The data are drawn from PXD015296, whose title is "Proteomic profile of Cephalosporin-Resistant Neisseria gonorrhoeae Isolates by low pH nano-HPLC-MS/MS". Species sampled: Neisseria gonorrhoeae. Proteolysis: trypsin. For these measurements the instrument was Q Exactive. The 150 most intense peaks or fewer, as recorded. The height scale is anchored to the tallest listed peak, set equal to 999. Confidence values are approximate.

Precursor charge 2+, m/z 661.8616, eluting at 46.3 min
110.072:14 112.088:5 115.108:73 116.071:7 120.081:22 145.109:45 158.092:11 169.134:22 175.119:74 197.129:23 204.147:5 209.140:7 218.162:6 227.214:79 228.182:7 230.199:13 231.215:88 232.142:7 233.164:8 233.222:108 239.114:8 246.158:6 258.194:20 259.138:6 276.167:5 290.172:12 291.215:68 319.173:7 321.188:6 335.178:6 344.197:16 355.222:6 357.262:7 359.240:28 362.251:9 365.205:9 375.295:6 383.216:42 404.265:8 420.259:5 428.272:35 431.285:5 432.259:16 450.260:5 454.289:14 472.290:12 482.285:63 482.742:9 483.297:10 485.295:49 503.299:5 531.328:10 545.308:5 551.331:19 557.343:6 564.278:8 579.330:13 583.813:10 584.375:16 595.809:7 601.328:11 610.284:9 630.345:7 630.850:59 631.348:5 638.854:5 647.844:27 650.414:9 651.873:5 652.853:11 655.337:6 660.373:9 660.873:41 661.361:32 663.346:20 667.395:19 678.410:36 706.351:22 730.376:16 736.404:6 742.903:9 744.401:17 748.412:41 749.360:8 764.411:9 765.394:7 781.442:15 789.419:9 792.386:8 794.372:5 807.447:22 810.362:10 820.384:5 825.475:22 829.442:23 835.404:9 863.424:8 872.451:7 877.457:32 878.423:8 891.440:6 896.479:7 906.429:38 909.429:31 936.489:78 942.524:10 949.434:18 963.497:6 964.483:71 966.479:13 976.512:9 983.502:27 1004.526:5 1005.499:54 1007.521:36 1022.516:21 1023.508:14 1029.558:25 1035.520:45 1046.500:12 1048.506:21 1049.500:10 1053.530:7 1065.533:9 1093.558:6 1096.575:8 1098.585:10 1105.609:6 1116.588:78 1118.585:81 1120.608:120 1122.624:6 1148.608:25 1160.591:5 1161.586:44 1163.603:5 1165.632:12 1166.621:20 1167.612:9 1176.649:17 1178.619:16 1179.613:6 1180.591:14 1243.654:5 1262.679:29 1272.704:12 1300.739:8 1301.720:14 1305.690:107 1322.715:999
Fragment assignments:
- 175.119: y1
- 359.240: y3
- 744.401: y7
- 1065.533: y10
- 258.194: b1
- 357.262: b2
- 579.330: b4
- 764.411: b6
- 964.483: b8
- 1035.520: b9
- 1148.608: b10
- 158.092: y1-NH3
- 949.434: y9-NH3
- 1048.506: y10-NH3
- 230.199: a1
- 551.331: a4
- 936.489: a8
- 1007.521: a9
- 1120.608: a10
- 652.853: p-H2O(2+)
- 1322.715: p
- 112.088: immonium R-NH3
- 145.109: intact tag
- 115.108: tag reporter
Call: (itraq4)-LVAEANAEAIR with a sodium ion in place of a proton (+21.982 Da); the site is not settled [about even]